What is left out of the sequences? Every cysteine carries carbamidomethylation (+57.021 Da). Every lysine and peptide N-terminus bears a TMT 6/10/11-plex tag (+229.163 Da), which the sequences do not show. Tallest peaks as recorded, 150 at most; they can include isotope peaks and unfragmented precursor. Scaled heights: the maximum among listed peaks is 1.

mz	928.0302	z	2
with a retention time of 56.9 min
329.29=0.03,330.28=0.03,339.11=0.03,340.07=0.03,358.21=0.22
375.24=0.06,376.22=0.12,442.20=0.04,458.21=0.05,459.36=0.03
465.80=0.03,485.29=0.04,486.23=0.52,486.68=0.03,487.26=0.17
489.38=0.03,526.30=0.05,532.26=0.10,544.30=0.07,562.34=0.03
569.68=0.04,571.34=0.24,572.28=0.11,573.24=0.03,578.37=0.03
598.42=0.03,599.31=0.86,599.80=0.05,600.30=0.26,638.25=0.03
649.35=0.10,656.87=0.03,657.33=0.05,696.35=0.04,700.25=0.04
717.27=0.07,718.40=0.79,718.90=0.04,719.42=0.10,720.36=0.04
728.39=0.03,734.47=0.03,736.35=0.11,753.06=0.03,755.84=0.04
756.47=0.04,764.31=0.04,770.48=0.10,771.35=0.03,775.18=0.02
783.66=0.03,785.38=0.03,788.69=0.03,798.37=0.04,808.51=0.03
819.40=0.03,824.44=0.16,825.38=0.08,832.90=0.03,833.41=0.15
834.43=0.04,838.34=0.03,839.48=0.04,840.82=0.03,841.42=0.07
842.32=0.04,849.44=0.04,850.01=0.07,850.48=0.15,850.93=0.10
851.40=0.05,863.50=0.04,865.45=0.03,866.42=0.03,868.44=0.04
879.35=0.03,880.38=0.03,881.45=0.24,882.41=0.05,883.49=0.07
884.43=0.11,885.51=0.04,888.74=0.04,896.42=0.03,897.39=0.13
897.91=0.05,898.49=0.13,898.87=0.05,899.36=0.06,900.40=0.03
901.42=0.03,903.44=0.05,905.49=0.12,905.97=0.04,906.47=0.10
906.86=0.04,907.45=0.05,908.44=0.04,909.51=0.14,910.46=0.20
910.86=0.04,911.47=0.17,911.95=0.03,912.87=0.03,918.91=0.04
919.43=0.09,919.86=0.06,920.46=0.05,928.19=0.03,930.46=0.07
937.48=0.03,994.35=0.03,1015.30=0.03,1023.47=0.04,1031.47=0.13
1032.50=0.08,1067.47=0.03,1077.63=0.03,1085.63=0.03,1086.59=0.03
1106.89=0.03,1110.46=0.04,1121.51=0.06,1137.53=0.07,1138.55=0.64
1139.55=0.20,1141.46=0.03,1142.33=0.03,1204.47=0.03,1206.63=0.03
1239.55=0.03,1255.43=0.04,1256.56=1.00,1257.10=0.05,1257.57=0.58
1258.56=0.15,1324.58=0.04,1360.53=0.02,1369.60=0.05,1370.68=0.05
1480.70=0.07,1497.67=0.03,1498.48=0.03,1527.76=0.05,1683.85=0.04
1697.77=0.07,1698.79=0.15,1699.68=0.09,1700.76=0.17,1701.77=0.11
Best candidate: QQLPQTPPSCLK 99%
Molecular formula: C76[13C]8H141N19[15N]2O23S
Calculated mass: 1854.0439 Da
Precursor mass error: +1.0 ppm
Matched intensity: 36%
Backbone bonds with an ion: 11 of 11
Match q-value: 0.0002
Protein match: pre-rRNA 2'-O-ribose RNA methyltransferase FTSJ3 (FTSJ3, Q8IY81)
Residues: 568-579
Taxon: Homo sapiens
Peak labels: 376.22 y(1), 489.38 y(2), 649.35 y(3), 736.35 y(4), 833.41 y(5), 930.46 y(6), 1031.47 y(7), 1256.56 y(9), 358.21 b(1), 486.23 b(2), 599.31 b(3), 696.35 b(4), 824.44 b(5), 1206.63 b(9), 718.40 y(4)-H2O, 1480.70 y(11)-NH3, 458.21 a(2), 571.34 a(3), 825.38 b(5) M+1, 834.43 y(5) M+1, 1032.50 y(7) M+1

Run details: The study covers Homo sapiens and Bos taurus. Sample conditions: strain: HEK293T; material: cultured cells; extract: tryptic peptides, high-pH reversed-phase fraction; fraction: 14. Protease used: trypsin. Instrument = Orbitrap Fusion Lumos; fragmentation = CID. Fragment tolerance: 0.5 m/z.